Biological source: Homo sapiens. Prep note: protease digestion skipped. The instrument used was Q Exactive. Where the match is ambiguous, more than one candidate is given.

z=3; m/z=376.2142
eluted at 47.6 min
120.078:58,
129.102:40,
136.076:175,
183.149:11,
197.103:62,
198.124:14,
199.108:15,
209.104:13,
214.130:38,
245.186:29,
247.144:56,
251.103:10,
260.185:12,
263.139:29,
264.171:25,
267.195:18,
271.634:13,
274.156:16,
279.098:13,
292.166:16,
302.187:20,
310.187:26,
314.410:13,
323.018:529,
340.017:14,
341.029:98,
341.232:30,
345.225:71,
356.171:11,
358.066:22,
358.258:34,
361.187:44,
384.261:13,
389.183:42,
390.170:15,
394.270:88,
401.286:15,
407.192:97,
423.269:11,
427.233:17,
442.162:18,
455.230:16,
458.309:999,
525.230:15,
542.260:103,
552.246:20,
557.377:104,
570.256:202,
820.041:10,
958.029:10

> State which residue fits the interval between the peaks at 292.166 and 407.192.
A residue mass of 115.027, that of aspartate (D), matches the observed gap of 115.026.

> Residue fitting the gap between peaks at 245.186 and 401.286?
The two peaks differ by 156.100; this matches arginine (R), residue mass 156.101.

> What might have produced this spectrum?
{"KYDYVGRLL": 0.99}

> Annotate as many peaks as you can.
245.186: y2
401.286: y3
458.309: y4
557.377: y5
292.166: b2
407.192: b3
570.256: b4
384.261: y3-NH3
274.156: b2-H2O
389.183: b3-H2O
390.170: b3-NH3
552.246: b4-H2O
264.171: a2
542.260: a4
214.130: int GR
251.103: int YD-CO
263.139: int YV
279.098: int YD
442.162: int YDY
136.076: imm. Y

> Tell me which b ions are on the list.
b2, b3 and b4.

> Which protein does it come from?
Membrane-associated progesterone receptor component 2 (PGRMC2, O15173), residues 193 to 201.

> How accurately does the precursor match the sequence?
m/z calculated: 376.2134. Resulting error: +2.2 ppm.

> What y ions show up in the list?
y2, y3, y4 and y5.